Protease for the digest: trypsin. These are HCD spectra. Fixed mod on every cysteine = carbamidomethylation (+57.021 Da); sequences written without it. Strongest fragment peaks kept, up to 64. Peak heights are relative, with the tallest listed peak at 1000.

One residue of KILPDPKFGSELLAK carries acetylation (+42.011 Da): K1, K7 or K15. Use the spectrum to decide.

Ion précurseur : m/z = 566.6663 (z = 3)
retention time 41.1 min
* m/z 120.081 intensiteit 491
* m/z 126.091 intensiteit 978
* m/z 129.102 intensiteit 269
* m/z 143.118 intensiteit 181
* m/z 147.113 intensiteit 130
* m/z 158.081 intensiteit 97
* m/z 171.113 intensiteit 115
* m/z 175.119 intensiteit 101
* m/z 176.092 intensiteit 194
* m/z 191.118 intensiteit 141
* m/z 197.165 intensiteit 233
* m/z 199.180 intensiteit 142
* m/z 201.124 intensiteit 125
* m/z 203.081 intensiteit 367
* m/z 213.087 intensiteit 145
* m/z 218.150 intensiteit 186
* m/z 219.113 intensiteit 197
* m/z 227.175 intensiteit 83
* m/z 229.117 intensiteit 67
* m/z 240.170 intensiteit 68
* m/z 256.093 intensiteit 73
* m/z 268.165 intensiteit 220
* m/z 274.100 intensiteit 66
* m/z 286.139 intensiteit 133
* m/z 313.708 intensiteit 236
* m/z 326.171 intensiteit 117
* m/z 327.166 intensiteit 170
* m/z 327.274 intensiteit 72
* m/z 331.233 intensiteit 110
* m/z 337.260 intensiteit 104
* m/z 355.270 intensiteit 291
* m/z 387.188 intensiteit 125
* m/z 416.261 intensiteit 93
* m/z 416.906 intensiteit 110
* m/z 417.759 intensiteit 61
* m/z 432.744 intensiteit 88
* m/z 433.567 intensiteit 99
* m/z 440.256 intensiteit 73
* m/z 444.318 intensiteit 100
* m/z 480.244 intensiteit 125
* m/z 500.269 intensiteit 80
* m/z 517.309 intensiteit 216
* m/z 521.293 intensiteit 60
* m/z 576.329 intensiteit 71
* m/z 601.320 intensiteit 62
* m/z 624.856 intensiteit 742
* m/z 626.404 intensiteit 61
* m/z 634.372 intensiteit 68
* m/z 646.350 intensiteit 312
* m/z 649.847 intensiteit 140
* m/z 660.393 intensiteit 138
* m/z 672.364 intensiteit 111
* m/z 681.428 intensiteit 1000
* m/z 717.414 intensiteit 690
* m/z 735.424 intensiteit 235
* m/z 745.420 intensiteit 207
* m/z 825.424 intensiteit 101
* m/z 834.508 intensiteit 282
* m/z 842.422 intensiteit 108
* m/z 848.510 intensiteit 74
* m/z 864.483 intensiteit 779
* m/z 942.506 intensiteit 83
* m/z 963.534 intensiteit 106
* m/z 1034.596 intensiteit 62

The site is K7, that is, KILPDPK[+42.0106]FGSELLAK. The observation of b3+ at 355.270, y12++ at 672.364 and y9+ at 1034.596 is consistent with K7 and inconsistent with K1. Agreement with y7+ at 717.414, b7+ at 834.508 and y8+ at 864.483 is found for K7 but not for K15.

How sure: probable, 90%
Labelled peaks: 120.081 (immonium F), 126.091 (immonium K(ac)-NH3), 129.102 (y1-H2O+), 143.118 (immonium K(ac)), 147.113 (y1+), 201.124 (y2-NH3+), 218.150 (y2+), 326.171 (LPD internal), 327.274 (a3+), 331.233 (y3+), 337.260 (b3-H2O+), 355.270 (b3+), 387.188 (GSEL internal), 417.759 (b7++), 432.744 (y8++), 444.318 (y4+), 480.244 (PDPK[+42.0106] internal), 660.393 (y6+), 672.364 (y12++), 717.414 (y7+), 834.508 (b7+), 864.483 (y8+), 1034.596 (y9+)